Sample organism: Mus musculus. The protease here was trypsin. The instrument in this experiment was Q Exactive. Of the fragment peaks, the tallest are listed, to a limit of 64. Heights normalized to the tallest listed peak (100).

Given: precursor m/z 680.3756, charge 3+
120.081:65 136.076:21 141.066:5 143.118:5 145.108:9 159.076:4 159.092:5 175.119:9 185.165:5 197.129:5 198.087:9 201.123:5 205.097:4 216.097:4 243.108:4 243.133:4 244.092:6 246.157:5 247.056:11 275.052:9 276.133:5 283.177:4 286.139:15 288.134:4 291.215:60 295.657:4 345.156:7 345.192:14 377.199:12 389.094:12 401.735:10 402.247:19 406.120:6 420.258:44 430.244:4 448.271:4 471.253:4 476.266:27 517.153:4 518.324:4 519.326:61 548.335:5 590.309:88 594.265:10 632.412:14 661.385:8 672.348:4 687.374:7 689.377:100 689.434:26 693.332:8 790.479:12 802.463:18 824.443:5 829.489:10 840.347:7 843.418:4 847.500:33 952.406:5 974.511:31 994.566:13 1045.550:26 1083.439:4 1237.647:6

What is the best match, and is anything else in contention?
[iTRAQ4plex]-TMVNVLGDAFGTGIVEK[iTRAQ4plex]
Est. probability: 99%

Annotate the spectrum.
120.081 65 F immonium
136.076 21 n/a
141.066 5 int GT-H2O
143.118 5 n/a
145.108 9 intact tag
159.076 4 int GT
159.092 5 n/a
175.119 9 n/a
185.165 5 n/a
197.129 5 n/a
198.087 9 int GTG-H2O
201.123 5 n/a
205.097 4 int FG
216.097 4 int GTG
243.108 4 n/a
243.133 4 n/a
244.092 6 int GDA
246.157 5 b1
247.056 11 n/a
275.052 9 n/a
276.133 5 int AFG
283.177 4 n/a
286.139 15 int LGD
288.134 4 n/a
291.215 60 y1
295.657 4 n/a
345.156 7 n/a
345.192 14 n/a
377.199 12 b2
389.094 12 n/a
401.735 10 n/a
402.247 19 y2-H2O
406.120 6 n/a
420.258 44 y2
430.244 4 n/a
448.271 4 a3
471.253 4 n/a
476.266 27 b3
517.153 4 n/a
518.324 4 n/a
519.326 61 y3
548.335 5 n/a
590.309 88 b4
594.265 10 n/a
632.412 14 y4
661.385 8 a5
672.348 4 b5-NH3
687.374 7 n/a
689.377 100 b5
689.434 26 y5
693.332 8 n/a
790.479 12 y6
802.463 18 b6
824.443 5 n/a
829.489 10 y7-H2O
840.347 7 n/a
843.418 4 n/a
847.500 33 y7
952.406 5 n/a
974.511 31 b8
994.566 13 y8
1045.550 26 b9
1083.439 4 n/a
1237.647 6 y11

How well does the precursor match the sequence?
The calculated m/z is 680.3744, so the error is +1.8 ppm.

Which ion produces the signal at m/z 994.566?
The m/z 994.566 peak is y8, meaning the last 8 residues (FGTGIVEK), charge 1+.